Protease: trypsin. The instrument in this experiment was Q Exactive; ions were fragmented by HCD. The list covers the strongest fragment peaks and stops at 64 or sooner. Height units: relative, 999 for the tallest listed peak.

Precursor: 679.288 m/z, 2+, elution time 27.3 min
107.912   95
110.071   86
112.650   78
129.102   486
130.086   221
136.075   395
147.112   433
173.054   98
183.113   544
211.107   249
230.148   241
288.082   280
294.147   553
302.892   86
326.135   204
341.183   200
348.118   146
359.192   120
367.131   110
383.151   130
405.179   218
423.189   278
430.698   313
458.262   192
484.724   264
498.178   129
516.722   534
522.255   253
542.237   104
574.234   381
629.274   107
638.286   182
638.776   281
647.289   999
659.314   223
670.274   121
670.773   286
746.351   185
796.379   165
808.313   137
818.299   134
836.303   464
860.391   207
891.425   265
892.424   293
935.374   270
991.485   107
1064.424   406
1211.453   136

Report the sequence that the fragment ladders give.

Charge 2+ and m/z 679.288 put the neutral mass of the precursor at 1356.561 Da.

In the y series, reading runs from the C-terminus and begins at water plus a proton (19.018):
y1 147.112: +128.094 = K
y2 294.147: +147.035 = M(+15.99)
y3 423.189: +129.042 = E
y4 522.255: +99.066 = V
y5 659.314: +137.059 = H
y6 746.351: +87.037 = S
y7 860.391: +114.040 = N
Last y ion to MH+: 497.18 = a gap, left open

b series read N-terminus first; origin at a proton (1.007):
b ion 211.107: +210.100 = a gap, left open
b ion 326.135: +115.028 = D
b ion 383.151: +57.016 = G
b ion 498.178: +115.027 = D
b ion 836.303: +338.125 = a gap, left open
b ion 935.374: +99.071 = V
b ion 1064.424: +129.050 = E
b ion 1211.453: +147.029 = M(+15.99)
Step from the final b ion to the whole peptide (MH+ - H2O): 128.11 = K

Sequence with mass gaps: <210.100>DGDNSHVEM(ox)K.

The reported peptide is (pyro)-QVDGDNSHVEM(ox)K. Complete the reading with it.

210.100 Da is (pyro)-QV, whose residues add up to 210.100.
Total: 1356.562 Da calculated, 1356.561 Da from the precursor.

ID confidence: firm
Ion assignments: [(647.289, "p-CH4SO^2+"), (294.147, "y_2"), (183.113, "a_2"), (516.722, "y_9^2+"), (129.102, "y_1-H2O"), (836.303, "b_8"), (147.112, "y_1"), (1064.424, "b_10"), (574.234, "y_10^2+"), (430.698, "y_7^2+"), (670.773, "p-NH3^2+"), (288.082, "int(DGD)"), (423.189, "y_3"), (935.374, "b_9"), (484.724, "y_9-CH4SO^2+"), (522.255, "y_4"), (211.107, "b_2"), (230.148, "y_2-CH4SO"), (659.314, "y_5"), (130.086, "y_1-NH3"), (405.179, "y_3-H2O"), (860.391, "y_7"), (326.135, "b_3"), (458.262, "y_4-CH4SO"), (746.351, "y_6"), (808.313, "a_8"), (1211.453, "b_11"), (818.299, "b_8-H2O"), (383.151, "b_4"), (498.178, "b_5"), (670.274, "p-H2O^2+"), (359.192, "y_3-CH4SO"), (542.237, "y_10-CH4SO^2+"), (173.054, "int(DG)"), (110.071, "Imm-H")]